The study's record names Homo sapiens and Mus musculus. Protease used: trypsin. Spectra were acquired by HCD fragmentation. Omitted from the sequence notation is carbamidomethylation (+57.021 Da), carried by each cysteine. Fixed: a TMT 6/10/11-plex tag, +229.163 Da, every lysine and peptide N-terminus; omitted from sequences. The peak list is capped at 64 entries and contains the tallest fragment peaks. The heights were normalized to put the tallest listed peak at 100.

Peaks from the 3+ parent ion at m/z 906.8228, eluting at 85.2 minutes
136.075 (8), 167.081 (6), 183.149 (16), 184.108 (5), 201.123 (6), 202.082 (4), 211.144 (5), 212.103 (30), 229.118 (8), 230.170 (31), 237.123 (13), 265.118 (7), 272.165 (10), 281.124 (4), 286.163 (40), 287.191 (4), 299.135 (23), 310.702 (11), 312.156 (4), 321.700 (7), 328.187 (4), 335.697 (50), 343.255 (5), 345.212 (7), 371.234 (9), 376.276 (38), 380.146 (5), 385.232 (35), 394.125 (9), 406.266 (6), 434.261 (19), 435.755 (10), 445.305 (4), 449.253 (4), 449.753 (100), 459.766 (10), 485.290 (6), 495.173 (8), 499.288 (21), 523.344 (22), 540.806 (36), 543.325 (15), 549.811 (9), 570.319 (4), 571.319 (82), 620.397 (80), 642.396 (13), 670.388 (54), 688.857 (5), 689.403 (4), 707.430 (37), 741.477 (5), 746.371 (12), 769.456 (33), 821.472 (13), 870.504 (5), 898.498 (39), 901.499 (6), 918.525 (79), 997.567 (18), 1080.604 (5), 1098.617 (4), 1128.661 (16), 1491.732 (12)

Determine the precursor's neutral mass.
Result 2717.447 Da; calc: (m/z − 1.00728) × 3.

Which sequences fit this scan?
GFHVVEVTYDDVPIPNSPFK
Posterior probability: 99%

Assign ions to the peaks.
449.753 = b6²⁺, 571.319 = b3, 620.397 = y3, 918.525 = y6, 670.388 = b4, 335.697 = b4²⁺, 286.163 = b3²⁺, 898.498 = b6, 376.276 = y1, 707.430 = y4, 540.806 = b8-H2O²⁺, 385.232 = b5²⁺, 769.456 = b5, 230.170 = cleaved tag, 212.103 = internal PN, 299.135 = internal PNS, 523.344 = y2, 499.288 = b7²⁺, 434.261 = b2, 997.567 = b7, 183.149 = internal PI-CO, 1128.661 = y8, 543.325 = a3, 237.123 = internal TY-CO, 642.396 = a4, 821.472 = y5, 746.371 = b11²⁺, 1491.732 = b11, 310.702 = y3²⁺, 459.766 = y6²⁺, 394.125 = internal YDD, 549.811 = b8²⁺, 229.118 = internal VE, 495.173 = internal TYDD, 136.075 = imm(Y), 345.212 = y4-H2O²⁺, 265.118 = internal TY, 406.266 = a2, 901.499 = y6-NH3, 201.123 = internal VT, 1080.604 = b8-H2O, 870.504 = a6, 380.146 = internal TYD, 184.108 = internal PN-CO, 688.857 = b10²⁺, 211.144 = internal PI, 312.156 = internal DVP, 1098.617 = b8, 328.187 = internal VVE, 287.191 = b1, 281.124 = internal PNS-H2O, 202.082 = internal NS

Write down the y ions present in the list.
y1, y2, y3, y4, y5, y6 and y8.

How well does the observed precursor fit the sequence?
The calculated m/z is 906.8230, so the error is -0.2 ppm.